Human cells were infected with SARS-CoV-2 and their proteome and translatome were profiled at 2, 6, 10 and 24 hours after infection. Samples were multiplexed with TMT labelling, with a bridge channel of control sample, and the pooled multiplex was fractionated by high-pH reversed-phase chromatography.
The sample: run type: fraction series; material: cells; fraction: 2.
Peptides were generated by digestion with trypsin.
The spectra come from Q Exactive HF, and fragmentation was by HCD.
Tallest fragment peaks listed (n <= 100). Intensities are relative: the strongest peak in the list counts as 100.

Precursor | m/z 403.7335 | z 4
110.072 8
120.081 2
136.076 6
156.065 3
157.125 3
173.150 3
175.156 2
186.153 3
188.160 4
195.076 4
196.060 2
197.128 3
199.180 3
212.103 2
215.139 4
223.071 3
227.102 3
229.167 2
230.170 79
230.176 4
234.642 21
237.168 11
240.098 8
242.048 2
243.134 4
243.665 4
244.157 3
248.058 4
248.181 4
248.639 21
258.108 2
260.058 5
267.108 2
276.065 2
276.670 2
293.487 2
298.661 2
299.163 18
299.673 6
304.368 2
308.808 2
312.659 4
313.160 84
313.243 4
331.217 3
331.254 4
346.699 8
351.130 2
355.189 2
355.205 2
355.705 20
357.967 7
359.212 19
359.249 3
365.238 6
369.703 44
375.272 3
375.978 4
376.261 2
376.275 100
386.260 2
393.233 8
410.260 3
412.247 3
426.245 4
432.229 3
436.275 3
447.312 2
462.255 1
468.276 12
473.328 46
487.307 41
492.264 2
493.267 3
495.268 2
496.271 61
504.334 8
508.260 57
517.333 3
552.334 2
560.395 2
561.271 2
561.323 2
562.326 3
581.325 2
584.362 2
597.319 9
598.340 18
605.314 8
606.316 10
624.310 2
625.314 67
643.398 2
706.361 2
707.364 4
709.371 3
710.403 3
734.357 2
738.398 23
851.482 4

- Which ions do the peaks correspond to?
  376.275 = y1 +K[+229.1629]; 504.334 = y2 +Q; 359.212 = b1 +[+229.1629]-E; 496.271 = b2 +H; 248.639 = b2++; 625.314 = b3 +E; 313.160 = b3++; 738.398 = b4 +L; 369.703 = b4++; 851.482 = b5 +L; 426.245 = b5++; 359.249 = y1-NH3; 487.307 = y2-NH3; 244.157 = y2-NH3++; 331.217 = a1; 468.276 = a2; 597.319 = a3; 710.403 = a4; 215.139 = internal EL-CO; 240.098 = internal EQ-H2O; 243.134 = internal EL; 258.108 = internal EQ; 267.108 = internal HE; 110.072 = imm(H); 230.170 = tag ion

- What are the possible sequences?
  [+229.1629]-EHELLEQQK[+229.1629], 99%

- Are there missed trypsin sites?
  Zero missed sites.

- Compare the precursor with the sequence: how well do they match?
  Error in ppm: +0.9 (calculated m/z 403.7331).

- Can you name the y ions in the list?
  y1 and y2.

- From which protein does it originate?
  Splicing factor 3B subunit 2 (SF3B2, Q13435), residues 174 to 182.